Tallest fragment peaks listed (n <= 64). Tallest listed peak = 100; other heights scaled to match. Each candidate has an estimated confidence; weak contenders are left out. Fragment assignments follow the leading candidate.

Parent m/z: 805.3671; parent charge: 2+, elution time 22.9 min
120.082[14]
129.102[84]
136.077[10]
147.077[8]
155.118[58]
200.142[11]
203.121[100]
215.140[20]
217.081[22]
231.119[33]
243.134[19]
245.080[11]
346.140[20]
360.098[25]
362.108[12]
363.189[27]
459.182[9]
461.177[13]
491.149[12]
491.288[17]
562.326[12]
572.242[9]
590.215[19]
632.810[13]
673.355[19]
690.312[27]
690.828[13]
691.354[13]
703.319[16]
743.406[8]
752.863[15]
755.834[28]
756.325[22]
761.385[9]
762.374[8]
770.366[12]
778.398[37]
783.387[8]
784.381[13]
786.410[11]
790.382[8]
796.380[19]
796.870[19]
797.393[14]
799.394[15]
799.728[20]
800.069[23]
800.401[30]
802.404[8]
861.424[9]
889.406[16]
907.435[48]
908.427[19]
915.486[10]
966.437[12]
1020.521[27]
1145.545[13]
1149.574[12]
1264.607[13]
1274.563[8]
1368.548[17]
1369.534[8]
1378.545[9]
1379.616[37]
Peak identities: 200.142: internal AK; 203.121: a2; 215.140: internal EI-CO; 217.081: y2-H2O; 231.119: b2; 243.134: internal EI; 245.080: internal DE; 346.140: b3; 363.189: y3; 461.177: b4; 491.149: internal MDDE; 491.288: y4; 562.326: y5; 590.215: b5; 632.810: y11++; 673.355: y6-H2O; 690.312: y12++; 691.354: y6; 755.834: y13++; 778.398: y7; 907.435: y8; 1020.521: y9; 1149.574: y10; 1264.607: y11; 1379.616: y12
Sequence: VMDDEIESEAKKES (99%)
PTMs: none; Elemental formula: C65H108N16O29S; Calculated mass: 1608.7189 Da; Matched intensity: 49%; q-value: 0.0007; Protein: Nexilin (NEXN, Q0ZGT2); Position in protein: 228-241; Organism: Homo sapiens; Neutral mass: 1608.720 Da; Stretches of unproven order: K12-S14

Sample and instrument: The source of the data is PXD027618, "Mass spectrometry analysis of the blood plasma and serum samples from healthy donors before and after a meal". The origin of the sample is Homo sapiens. Sample details: material: blood serum; clinical group: healthy; extract: endogenous peptides (below 10 kDa ultrafiltrate, C18 desalted). The workflow contained no protease digestion step. Instrument = Q Exactive HF.